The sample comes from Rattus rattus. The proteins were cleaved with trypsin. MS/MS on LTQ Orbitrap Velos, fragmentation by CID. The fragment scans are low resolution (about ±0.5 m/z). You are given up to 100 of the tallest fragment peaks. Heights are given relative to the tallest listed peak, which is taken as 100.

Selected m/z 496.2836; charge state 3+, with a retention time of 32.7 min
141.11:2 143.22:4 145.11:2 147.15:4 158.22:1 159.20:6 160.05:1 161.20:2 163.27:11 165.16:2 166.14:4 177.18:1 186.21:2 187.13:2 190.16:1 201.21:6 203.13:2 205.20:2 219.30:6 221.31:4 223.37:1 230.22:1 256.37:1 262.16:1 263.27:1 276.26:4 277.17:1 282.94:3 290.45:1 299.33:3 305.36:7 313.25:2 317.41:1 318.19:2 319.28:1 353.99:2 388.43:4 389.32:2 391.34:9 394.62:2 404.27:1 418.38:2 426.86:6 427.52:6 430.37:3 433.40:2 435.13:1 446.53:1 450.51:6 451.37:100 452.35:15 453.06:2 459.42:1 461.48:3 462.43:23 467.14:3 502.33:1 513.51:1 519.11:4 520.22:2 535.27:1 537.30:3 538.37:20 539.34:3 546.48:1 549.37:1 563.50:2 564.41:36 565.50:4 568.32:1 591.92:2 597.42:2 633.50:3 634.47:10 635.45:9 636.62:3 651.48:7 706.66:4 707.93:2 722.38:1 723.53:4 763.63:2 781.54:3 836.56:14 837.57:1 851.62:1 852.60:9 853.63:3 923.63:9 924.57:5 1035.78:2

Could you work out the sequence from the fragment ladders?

Precursor: m/z 496.2836; charge: 3+; neutral mass: 1485.829 Da.

The y-ion series, read from the C-terminus, with a start of 19.018 (water plus a proton):
y1 451.37: +432.35 = K(+304.21)
y2 564.41: +113.04 = L/I
y4 706.66: +142.25 = perhaps A + A
From the end of the y ladder to the whole peptide (MH+): 780.18 = a gap, not read here

b series read N-terminus first; origin at a proton (1.007):
b(n) 634.47: +633.46 = a gap, not read here
b(n) 781.54: +147.07 = perhaps F, or M(+15.99)
b(n) 852.60: +71.06 = A
b(n) 923.63: +71.03 = A
Delta (MH+ - H2O - last b): 545.20 = possibly K(+304.21) + L/I

What the steps support is (633.46 Da)(147.07 Da)AALK(+304.21); they leave the rest open. Any L could be I.

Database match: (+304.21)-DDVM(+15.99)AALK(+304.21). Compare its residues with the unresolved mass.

The gap of 633.46 is (+304.21)-DDV, calculated 633.328.
The gap of 147.07 is M(+15.99), calculated 147.035.
The peptide's calculated mass is 1485.832 Da.

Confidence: secure, 99%
Interpreted peaks: 451.37 y1, 564.41 y2, 706.66 y4, 634.47 b3, 781.54 b4, 391.34 b4²⁺, 852.60 b5, 426.86 b5²⁺, 923.63 b6, 462.43 b6²⁺, 519.11 b7²⁺, 836.56 y5-NH3, 452.35 y1 13C, 565.50 y2 13C, 837.57 y5-NH3 13C, 924.57 b6 13C